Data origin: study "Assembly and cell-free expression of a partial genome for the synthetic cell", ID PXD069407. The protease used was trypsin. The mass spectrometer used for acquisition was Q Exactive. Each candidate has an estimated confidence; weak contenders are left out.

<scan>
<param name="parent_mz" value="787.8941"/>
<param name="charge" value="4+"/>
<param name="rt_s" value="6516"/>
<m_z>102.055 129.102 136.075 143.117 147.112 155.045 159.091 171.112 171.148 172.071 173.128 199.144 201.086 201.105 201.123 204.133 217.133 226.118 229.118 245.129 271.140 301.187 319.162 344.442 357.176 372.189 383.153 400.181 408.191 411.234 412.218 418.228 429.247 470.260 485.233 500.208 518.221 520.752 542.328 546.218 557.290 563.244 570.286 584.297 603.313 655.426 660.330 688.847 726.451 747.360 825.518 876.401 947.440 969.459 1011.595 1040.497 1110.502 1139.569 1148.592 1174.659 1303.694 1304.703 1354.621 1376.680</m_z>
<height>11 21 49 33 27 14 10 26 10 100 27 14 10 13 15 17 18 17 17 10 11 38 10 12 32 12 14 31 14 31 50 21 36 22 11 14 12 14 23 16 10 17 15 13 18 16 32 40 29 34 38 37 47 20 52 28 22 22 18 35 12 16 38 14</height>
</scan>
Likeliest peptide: AVDAINAGQEAVVVLDQTPFYAESGGQVGDK [99%]
PTMs: none | Elemental formula: C137H214N36O49 | Monoisotopic mass: 3147.5360 Da | Precursor mass error: +3.6 ppm | Share of listed intensity explained: 39% | Cleavages seen: 17 of 30 | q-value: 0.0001 | Order not fixed by the main ion series: A1-V2, D3-A4, A7-E10, V13-T18, P19-F20, G26-Q27, G29-D30
Annotated peaks:
136.075: imm. Y
947.440: y10
1354.621: y13
876.401: y9
747.360: y8
143.117: a2
660.330: y7
357.176: b4
1040.497: b11
147.112: y1
171.112: b2
470.260: b5
1110.502: y11
1139.569: b12
129.102: y1-H2O
418.228: y4
969.459: b10
603.313: y6
408.191: internal-PFY
584.297: b6
201.105: y4-NH3 2+
102.055: imm. E
319.162: y3
Likely co-fragmented peptide: GNVEYWVALIQPGK, 2+, precursor 787.42. Ions: b2 172.071, y2 204.133, b3 271.140, y3 301.187, b4 400.181, y4 429.247, y5 542.328, b5 563.244, y7 726.451, y8 825.518, y9 1011.595, y10 1174.659, y11 1303.694